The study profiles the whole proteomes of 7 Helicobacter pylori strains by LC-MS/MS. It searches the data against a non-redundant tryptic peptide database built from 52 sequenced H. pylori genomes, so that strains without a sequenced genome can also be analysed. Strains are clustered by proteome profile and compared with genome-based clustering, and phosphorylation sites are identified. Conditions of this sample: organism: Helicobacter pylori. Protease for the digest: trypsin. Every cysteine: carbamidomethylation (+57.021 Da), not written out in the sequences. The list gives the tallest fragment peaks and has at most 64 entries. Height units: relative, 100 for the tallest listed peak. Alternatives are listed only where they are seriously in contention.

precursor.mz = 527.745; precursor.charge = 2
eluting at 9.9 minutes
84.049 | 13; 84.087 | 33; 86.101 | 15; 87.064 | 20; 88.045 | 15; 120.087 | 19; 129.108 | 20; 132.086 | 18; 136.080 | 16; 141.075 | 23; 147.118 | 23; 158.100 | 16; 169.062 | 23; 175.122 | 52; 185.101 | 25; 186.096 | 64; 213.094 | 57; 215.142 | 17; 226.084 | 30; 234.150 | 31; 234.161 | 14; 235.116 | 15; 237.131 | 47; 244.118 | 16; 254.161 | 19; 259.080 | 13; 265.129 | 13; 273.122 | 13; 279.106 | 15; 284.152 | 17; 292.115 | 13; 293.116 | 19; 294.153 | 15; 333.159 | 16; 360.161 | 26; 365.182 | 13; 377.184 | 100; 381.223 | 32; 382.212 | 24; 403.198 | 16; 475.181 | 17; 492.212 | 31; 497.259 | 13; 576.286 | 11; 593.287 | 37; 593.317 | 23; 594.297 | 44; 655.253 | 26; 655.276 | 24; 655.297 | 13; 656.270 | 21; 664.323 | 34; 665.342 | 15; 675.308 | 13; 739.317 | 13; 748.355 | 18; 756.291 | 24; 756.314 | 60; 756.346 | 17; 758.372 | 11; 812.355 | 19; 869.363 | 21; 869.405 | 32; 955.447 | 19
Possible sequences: {"ANLTYDSDR": 0.99}
Mods: none; Calculated mass: 1053.4727 Da; Intensity explained: 27%; Bond coverage: 6 of 8; Order taken from the database: A1-N2, S7-D8
Annotation:
ion	m/z
y1	175.122
y3	377.184
y4	492.212
y5	655.276
y6	756.314
y7	869.405
y2-NH3	273.122
y3-NH3	360.161
y4-NH3	475.181
b2-NH3	169.062
b4-H2O	382.212
Imm-Y	136.080